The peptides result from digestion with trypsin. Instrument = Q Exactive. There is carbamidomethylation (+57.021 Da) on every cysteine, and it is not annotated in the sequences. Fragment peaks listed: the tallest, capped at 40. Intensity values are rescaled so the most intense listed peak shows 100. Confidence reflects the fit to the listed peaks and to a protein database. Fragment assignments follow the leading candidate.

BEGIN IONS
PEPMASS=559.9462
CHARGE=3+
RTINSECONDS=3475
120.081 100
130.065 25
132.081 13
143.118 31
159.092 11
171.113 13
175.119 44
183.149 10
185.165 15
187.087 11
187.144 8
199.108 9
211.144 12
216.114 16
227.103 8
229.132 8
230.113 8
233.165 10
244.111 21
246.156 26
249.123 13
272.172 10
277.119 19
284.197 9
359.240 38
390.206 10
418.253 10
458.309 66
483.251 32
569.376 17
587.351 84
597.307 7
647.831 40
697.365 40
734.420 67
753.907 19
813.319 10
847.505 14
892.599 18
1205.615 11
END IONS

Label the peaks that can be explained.
120.081 = imm. F, 587.351 = y5+, 734.420 = y6+, 458.309 = y4+, 175.119 = y1+, 359.240 = y3+, 246.156 = y2+, 244.111 = b2+, 277.119 = int. FE, 216.114 = a2+, 847.505 = y7+, 249.123 = int. FE-CO, 159.092 = imm. W, 1205.615 = y11+, 813.319 = b8-H2O+, 284.197 = int. VLA, 230.113 = int. TQ, 229.132 = y2-NH3+

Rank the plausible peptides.
GWTQDGGELFEVLAR
ID confidence: 99%
Also possible: none found